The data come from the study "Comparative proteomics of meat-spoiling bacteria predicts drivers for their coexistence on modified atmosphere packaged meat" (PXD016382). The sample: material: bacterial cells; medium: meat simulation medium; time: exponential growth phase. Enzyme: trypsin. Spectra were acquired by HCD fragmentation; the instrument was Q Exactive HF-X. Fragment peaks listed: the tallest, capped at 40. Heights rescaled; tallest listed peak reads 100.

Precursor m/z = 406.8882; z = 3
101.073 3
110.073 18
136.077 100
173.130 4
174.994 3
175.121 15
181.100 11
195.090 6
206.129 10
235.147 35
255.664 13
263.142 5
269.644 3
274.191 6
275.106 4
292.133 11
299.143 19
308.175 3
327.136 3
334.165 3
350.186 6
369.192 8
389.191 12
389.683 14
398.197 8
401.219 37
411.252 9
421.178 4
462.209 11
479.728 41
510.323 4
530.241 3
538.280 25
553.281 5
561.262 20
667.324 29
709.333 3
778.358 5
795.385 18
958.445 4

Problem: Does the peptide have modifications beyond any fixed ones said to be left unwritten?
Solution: None to report.

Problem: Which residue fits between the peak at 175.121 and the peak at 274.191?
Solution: The peaks are 99.070 apart, matching valine (V) with residue mass 99.068.

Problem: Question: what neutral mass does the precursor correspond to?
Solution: 1217.643 Da, i.e. (m/z − 1.00728) × 3.

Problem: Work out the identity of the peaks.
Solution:
110.073  immonium H
175.121  y1
206.129  y3^2+
255.664  y4^2+
274.191  y2
308.175  b3
350.186  y9^3+
369.192  y10^3+
411.252  y3
510.323  y4
553.281  y10^2+
709.333  b7

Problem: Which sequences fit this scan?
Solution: IGHANTDVHVR (0.99)